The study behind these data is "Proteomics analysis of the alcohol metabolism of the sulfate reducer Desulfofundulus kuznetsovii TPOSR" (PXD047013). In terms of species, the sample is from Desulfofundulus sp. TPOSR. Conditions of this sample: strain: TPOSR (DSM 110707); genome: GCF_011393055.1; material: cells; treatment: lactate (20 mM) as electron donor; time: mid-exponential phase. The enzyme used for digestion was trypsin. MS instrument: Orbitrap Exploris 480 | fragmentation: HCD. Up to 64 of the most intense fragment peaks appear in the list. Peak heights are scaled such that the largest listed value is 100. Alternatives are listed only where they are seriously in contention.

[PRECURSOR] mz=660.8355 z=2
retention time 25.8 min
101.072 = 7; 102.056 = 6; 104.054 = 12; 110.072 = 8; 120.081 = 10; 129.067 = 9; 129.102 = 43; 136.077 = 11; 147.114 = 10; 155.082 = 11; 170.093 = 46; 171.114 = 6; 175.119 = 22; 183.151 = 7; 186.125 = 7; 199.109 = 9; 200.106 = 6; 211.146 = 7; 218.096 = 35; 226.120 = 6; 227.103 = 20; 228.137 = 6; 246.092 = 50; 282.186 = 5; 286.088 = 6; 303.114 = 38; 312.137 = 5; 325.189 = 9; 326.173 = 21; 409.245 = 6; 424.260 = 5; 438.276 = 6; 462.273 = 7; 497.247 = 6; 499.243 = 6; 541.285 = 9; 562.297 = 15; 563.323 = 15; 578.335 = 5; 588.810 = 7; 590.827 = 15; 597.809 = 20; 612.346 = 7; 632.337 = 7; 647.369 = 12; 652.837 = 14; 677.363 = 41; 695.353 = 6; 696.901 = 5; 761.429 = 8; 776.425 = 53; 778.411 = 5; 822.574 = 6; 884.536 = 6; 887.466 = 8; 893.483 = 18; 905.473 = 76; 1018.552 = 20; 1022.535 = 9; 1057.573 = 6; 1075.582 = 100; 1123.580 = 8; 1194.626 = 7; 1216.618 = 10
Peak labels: 102.056 (immonium E) | 104.054 (immonium M) | 171.114 (int GL) | 175.119 (y1) | 218.096 (a2) | 246.092 (b2) | 286.088 (b3-17) | 303.114 (b3) | 462.273 (y4) | 563.323 (y5) | 677.363 (y6) | 776.425 (y7) | 887.466 (y8-18) | 905.473 (y8) | 1018.552 (y9) | 1057.573 (y10-18) | 1075.582 (y10)
Match: NMGLEVNTSSLR
Estimated confidence: 99%
Precursor mass error: +4.6 ppm
Bonds covered: 8 of 11
Neutral mass: 1319.656 Da
Stretches of unproven order: N1-M2, S9-L11